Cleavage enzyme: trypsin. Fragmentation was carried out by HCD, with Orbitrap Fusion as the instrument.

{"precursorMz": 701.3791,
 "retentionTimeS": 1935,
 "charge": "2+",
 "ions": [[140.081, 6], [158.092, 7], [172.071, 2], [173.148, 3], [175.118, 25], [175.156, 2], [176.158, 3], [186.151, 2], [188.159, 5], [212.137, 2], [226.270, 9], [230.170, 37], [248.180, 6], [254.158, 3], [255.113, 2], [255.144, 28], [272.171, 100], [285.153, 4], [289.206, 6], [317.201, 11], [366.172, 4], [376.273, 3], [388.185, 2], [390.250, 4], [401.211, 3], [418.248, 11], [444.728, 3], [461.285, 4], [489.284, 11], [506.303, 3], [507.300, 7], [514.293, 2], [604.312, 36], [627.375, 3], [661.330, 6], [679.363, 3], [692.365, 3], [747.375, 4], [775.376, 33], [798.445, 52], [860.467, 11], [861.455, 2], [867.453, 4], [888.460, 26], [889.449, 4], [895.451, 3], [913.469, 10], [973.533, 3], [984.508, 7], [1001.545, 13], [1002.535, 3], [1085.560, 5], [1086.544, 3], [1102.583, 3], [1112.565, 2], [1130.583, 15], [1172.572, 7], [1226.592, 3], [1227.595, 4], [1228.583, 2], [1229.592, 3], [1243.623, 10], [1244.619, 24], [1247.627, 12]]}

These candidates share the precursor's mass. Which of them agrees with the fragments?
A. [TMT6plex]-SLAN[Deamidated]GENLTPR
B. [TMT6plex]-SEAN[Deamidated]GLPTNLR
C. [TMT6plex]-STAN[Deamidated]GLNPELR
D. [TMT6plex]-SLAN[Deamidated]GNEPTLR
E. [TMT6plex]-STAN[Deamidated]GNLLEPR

Select E ([TMT6plex]-STAN[Deamidated]GNLLEPR). Matching the b and y ions to the spectrum gives 5 for A, 3 for B, 12 for C, 3 for D and 18 for E.

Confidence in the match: very high
Annotation: 158.092 is y1-NH3, 172.071 is internal GN, 175.118 is y1, 230.170 is cleaved tag, 255.144 is y2-NH3, 272.171 is y2, 285.153 is internal GNL, 289.206 is a1, 317.201 is b1, 390.250 is a2, 401.211 is y3, 418.248 is b2, 461.285 is a3, 489.284 is b3, 514.293 is y4, 604.312 is b4, 627.375 is y5, 661.330 is b5, 692.365 is precursor-H2O 2+, 747.375 is a6, 775.376 is b6, 798.445 is y7, 860.467 is a7, 888.460 is b7, 895.451 is y8-H2O, 913.469 is y8, 984.508 is y9, 1001.545 is b8, 1085.560 is y10, 1102.583 is a9, 1112.565 is b9-H2O, 1130.583 is b9